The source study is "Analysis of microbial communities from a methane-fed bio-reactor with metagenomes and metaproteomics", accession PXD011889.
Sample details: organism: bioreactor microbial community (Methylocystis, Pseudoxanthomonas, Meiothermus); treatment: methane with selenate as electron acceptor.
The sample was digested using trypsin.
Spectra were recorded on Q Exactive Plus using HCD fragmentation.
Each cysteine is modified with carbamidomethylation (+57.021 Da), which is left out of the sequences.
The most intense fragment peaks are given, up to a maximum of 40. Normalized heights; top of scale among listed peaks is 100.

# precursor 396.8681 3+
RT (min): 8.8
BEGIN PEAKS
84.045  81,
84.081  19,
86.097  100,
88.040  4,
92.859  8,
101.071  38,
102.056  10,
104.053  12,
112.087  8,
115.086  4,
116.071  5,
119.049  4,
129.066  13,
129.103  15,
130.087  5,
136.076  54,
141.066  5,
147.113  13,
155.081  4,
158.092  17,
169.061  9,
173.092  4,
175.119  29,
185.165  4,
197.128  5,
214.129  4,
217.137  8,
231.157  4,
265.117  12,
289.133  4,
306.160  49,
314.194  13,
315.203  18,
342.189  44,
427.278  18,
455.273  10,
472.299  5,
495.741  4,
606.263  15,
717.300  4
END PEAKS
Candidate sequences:
1) RGQIQGQDMR (confident, 99%)
Modifications: none
Formula: C46H81N19O16S
Theoretical neutral mass: 1187.5829 Da
Error: -0.4 ppm
Explained intensity: 66%
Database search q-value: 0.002
Annotation: 84.05: immonium Q-NH3, 86.10: immonium L/I, 88.04: immonium D, 101.07: immonium Q, 104.05: immonium M, 112.09: immonium R-NH3, 158.09: y1-NH3, 175.12: y1, 214.13: b2, 289.13: y2-NH3, 306.16: y2, 314.19: a3, 342.19: b3, 427.28: a4, 455.27: b4, 606.26: y5, 717.30: y6-NH3